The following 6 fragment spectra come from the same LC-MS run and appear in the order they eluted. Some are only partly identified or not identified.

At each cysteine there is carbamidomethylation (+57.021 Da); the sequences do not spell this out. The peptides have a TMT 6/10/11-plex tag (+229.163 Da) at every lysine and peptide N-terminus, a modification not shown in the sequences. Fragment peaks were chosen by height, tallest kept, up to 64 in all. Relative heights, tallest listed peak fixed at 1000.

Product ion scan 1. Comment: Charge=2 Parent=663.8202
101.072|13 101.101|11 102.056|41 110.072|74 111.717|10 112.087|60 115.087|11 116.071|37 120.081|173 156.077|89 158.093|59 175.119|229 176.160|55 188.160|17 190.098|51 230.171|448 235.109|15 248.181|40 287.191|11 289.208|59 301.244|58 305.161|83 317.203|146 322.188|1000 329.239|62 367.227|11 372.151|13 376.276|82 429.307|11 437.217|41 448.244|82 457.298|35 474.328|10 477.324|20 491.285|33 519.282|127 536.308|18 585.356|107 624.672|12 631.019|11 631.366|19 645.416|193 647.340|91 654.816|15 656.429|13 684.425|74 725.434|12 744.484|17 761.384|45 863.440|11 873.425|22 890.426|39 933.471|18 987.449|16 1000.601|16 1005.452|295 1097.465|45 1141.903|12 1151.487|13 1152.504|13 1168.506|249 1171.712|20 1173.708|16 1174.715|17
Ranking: {"SMAQNEDFR": 0.99}
Residues the ladder does not order: none
Fragment assignments:
y1: 175.119
y2: 322.188
y3: 437.217
b1: 317.203
b2: 448.244
b3: 519.282
b4: 647.340
b5: 761.384
b6: 890.426
b7: 1005.452
y1-NH3: 158.093
y2-NH3: 305.161
b7-H2O: 987.449
a1: 289.208
a3: 491.285
precursor-H2O(2+): 654.816
QNE internal: 372.151
imm(Q): 101.072
imm(E): 102.056
imm(R-NH3): 112.087
imm(F): 120.081
cleaved tag: 230.171

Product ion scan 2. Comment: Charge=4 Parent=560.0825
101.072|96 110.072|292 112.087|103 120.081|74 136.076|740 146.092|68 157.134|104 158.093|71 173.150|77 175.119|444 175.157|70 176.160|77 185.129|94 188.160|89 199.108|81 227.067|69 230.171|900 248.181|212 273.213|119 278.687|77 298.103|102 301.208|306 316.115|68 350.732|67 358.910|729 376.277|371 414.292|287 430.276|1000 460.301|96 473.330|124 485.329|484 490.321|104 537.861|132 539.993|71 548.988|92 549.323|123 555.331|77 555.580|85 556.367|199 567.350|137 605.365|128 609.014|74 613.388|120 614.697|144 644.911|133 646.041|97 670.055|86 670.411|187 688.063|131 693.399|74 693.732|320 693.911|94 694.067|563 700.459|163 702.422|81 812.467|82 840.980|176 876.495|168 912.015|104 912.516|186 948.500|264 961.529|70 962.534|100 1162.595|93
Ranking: {"ALAAGGYDVDKNKAR picked at isotope +1": 0.99}
Residues the ladder does not order: V9-D10, K11-A14
Fragment assignments:
y1: 175.119
y5(2+): 537.861
y5(3+): 358.910
y7(2+): 644.911
y7(3+): 430.276
y8(2+): 702.422
y10(2+): 812.467
y11(2+): 840.980
y12(2+): 876.495
y13(2+): 912.015
y14(3+): 646.041
b1: 301.208
b2: 414.292
b3: 485.329
b4: 556.367
b5: 613.388
b6: 670.411
b8: 948.500
b10: 1162.595
b14(3+): 688.063
y1-NH3: 158.093
y8-NH3(2+): 693.911
a1: 273.213
precursor-H2O(4+): 555.331
precursor-NH3(4+): 555.580
LA-CO internal: 157.134
LA internal: 185.129
imm(R-NH3): 112.087
imm(Y): 136.076
cleaved tag: 230.171
y13(2+) isotope: 912.516

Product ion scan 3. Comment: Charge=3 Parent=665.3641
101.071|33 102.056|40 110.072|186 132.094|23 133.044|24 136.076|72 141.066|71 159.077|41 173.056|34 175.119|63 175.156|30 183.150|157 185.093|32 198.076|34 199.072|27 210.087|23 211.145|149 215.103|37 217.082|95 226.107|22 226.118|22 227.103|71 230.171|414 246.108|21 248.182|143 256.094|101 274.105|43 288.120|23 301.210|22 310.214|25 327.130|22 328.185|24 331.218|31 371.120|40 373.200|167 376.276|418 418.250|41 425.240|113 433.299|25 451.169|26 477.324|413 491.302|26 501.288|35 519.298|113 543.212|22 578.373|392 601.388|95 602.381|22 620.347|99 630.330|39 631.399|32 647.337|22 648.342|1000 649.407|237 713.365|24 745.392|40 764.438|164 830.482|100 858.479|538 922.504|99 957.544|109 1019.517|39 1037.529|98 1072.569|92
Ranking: {"TSTEPLVN(+0.98)GTDATTK": 0.90}
Residues the ladder does not order: G9-T10
Fragment assignments:
y1: 376.276
y2: 477.324
y3: 578.373
y4: 649.407
y5: 764.438
y7: 922.504
y8: 1037.529
b1: 331.218
b2: 418.250
b3: 519.298
b4: 648.342
b5: 745.392
b6: 858.479
b7: 957.544
b8: 1072.569
y4-H2O: 631.399
y8-H2O: 1019.517
b3-H2O: 501.288
b4-H2O: 630.330
a3: 491.302
a4: 620.347
a6: 830.482
GT-H2O internal: 141.066
GT internal: 159.077
N(+0.98)G internal: 173.056
PL-CO internal: 183.150
TD-H2O internal: 199.072
PL internal: 211.145
VN(+0.98) internal: 215.103
TD internal: 217.082
EP internal: 227.103
N(+0.98)GT-H2O internal: 256.094
N(+0.98)GT internal: 274.105
TDA internal: 288.120
PLV internal: 310.214
LVN(+0.98) internal: 328.185
PLVN(+0.98) internal: 425.240
imm(E): 102.056
cleaved tag: 230.171

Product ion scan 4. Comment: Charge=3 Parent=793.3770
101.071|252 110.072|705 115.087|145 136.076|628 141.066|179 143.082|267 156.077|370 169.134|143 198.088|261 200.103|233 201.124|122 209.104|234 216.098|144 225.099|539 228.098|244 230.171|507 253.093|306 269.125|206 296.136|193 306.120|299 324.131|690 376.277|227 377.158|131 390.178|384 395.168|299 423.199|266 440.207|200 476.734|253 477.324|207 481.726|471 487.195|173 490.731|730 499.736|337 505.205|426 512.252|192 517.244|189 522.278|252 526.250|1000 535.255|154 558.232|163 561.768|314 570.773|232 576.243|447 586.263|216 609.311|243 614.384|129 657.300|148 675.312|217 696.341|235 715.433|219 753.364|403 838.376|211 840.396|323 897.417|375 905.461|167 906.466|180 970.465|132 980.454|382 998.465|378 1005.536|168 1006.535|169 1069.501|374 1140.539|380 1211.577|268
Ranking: {"YESSGSGTAAAQSLYVAN(+0.98)HAY picked at isotope +1": 0.90}
Residues the ladder does not order: Y1-E2, Q12-L14, H19-Y21
Fragment assignments:
y3: 390.178
y4: 505.205
y5: 576.243
y6: 675.312
y7: 838.376
b2: 522.278
b3: 609.311
b4: 696.341
b5: 753.364
b6: 840.396
b7: 897.417
b8: 998.465
b9: 1069.501
b10: 1140.539
b11: 1211.577
y4-H2O: 487.195
b8-H2O: 980.454
a8: 970.465
AN(+0.98)H internal: 324.131
AN(+0.98)HA internal: 395.168
VAN(+0.98)H internal: 423.199
imm(Q): 101.071
imm(H): 110.072
imm(Y): 136.076
cleaved tag: 230.171

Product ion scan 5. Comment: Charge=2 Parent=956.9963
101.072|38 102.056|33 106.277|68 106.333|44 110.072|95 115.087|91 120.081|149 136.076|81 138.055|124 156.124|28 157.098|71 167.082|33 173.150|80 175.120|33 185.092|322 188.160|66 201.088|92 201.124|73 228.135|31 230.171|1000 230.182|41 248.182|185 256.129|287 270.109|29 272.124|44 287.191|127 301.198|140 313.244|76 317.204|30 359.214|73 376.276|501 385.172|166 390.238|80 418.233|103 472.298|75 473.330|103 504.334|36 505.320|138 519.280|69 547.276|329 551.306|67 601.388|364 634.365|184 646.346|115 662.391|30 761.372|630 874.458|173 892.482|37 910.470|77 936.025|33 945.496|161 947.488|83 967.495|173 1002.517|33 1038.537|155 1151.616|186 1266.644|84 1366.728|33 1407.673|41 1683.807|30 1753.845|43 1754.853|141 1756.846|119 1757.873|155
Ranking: {"GMEVDLAGFEEEK picked at isotope +1": 0.99}
Residues the ladder does not order: F9-E10
Fragment assignments:
y1: 376.276
y2: 505.320
y3: 634.365
y5: 910.470
y6: 967.495
y7: 1038.537
y8: 1151.616
y9: 1266.644
b1: 287.191
b2: 418.233
b3: 547.276
b4: 646.346
b5: 761.372
b6: 874.458
b7: 945.496
b8: 1002.517
b11: 1407.673
a2: 390.238
a3: 519.280
precursor-H2O(2+): 947.488
imm(E): 102.056
imm(F): 120.081
cleaved tag: 230.171

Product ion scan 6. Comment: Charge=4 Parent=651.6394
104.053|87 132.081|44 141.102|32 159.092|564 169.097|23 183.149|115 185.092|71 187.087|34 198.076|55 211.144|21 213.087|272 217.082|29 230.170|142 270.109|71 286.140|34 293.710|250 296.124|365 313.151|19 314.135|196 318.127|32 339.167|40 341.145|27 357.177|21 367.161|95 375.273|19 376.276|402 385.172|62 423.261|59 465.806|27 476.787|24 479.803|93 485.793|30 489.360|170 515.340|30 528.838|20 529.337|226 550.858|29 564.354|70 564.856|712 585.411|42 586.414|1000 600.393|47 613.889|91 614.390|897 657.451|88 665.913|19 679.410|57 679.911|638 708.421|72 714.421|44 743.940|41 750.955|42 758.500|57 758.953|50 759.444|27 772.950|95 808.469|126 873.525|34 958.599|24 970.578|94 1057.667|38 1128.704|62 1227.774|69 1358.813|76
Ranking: {"KEELVAVMWAP(+15.99)DTAPIK picked at isotope +2": 0.55, "KEELVAVMW(+15.99)APDTAPIK picked at isotope +2": 0.30}
Fragment assignments for the leading candidate:
y1: 376.276
y2: 489.360
y3: 586.414
y3(2+): 293.710
y4: 657.451
y5: 758.500
y6: 873.525
b3(2+): 423.261
b4: 958.599
b4(2+): 479.803
b5: 1057.667
b5(2+): 529.337
b6: 1128.704
b6(2+): 564.856
b7: 1227.774
b7(2+): 614.390
b8: 1358.813
b8(2+): 679.911
b9(2+): 772.950
b10(2+): 808.469
AP-CO internal: 141.102
AP internal: 169.097
PI-CO internal: 183.149
AP(+15.99) internal: 185.092
PI internal: 211.144
DT internal: 217.082
MW internal: 318.127
DTAP internal: 385.172
imm(M): 104.053
imm(W): 159.092
cleaved tag: 230.170

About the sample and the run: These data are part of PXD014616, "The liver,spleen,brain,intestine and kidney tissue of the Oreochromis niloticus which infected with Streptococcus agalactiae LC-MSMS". Taxon: Oreochromis niloticus niloticus. Tissue lysis in urea/SDS, reduction, alkylation, trypsin digestion, TMT labelling, pooling, high-pH reversed-phase fractionation, then nanoLC C18 with Q Exactive MS/MS (m/z 350-1300). The sample: fraction: 5. Protein cleavage by trypsin. Run on Q Exactive, fragmented with HCD.